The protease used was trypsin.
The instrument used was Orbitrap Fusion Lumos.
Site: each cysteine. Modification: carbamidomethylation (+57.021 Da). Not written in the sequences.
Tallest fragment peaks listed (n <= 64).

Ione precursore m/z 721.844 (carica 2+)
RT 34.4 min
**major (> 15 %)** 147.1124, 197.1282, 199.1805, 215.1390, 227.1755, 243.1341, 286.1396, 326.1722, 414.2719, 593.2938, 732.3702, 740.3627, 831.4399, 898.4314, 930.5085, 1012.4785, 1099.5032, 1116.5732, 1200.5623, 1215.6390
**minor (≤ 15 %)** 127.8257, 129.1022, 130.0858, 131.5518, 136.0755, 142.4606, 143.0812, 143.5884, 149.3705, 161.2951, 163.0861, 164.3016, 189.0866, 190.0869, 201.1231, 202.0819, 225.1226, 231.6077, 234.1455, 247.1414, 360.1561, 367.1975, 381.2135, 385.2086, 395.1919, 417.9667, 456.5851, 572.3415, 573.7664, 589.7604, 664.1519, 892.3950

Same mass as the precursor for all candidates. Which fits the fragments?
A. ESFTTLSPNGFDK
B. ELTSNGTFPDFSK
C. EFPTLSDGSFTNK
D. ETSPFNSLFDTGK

The answer is B.

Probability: 99%
Ion assignments: y(1) 147.1124 | y(2) 234.1455 | y(3) 381.2135 | y(5) 593.2938 | y(6) 740.3627 | y(8) 898.4314 | y(9) 1012.4785 | y(10) 1099.5032 | y(11) 1200.5623 | b(2) 243.1341 | y(1)-H2O 129.1022 | y(1)-NH3 130.0858 | b(2)-H2O 225.1226 | b(3)-H2O 326.1722 | a(2) 215.1390 | int TS 189.0866 | int SN 202.0819 | int FPD 360.1561
Probable co-eluting peptide: LIVGEVVCGTPAVK/2 at m/z 721.41, with b(2) 227.1755 | y(4) 414.2719 | y(6) 572.3415 | y(7) 732.3702 | y(8) 831.4399 | y(9) 930.5085 | y(11) 1116.5732 | y(12) 1215.6390